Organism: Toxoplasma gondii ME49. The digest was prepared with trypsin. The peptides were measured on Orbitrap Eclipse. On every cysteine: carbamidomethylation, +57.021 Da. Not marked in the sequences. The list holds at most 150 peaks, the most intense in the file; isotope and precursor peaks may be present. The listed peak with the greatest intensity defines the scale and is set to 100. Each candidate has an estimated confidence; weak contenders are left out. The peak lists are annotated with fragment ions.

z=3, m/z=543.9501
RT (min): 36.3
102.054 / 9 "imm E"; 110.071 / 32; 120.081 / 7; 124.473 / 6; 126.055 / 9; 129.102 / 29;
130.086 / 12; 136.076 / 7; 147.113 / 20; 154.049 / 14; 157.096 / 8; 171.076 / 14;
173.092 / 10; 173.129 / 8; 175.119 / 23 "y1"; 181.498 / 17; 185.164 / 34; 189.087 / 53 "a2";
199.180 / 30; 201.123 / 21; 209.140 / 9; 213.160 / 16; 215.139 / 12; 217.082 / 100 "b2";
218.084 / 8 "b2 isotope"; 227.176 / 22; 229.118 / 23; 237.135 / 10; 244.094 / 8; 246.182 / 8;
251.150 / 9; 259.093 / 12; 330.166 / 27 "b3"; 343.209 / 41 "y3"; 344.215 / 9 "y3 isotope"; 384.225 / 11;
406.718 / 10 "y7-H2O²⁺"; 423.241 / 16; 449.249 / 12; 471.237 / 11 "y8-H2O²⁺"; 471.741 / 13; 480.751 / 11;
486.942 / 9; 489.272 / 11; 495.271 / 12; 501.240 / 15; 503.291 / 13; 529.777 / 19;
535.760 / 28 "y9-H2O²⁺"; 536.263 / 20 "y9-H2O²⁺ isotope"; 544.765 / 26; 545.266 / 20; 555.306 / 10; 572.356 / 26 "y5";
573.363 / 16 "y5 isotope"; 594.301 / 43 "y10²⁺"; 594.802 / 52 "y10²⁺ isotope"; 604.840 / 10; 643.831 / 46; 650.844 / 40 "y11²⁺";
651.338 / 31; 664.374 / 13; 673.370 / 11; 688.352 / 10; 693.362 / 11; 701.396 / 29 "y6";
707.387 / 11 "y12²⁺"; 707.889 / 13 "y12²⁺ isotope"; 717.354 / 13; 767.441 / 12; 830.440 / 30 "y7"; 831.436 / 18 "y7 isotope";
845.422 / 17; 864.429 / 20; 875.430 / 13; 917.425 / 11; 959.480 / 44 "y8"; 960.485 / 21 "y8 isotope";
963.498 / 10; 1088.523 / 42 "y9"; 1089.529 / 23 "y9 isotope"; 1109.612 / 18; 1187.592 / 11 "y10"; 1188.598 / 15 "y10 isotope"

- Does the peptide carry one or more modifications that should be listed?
  No, there is none to report.

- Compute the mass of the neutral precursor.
  The value is 1628.828 Da, the product of (m/z − 1.00728) and 3.

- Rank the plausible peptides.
  SELLVEEEETKPAR
Confidence: firm, 99%
Could also be: none close

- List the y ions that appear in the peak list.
  y1, y3, y5, y6, y7, y8, y9, y10, y11 and y12.

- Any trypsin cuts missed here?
  Zero missed sites.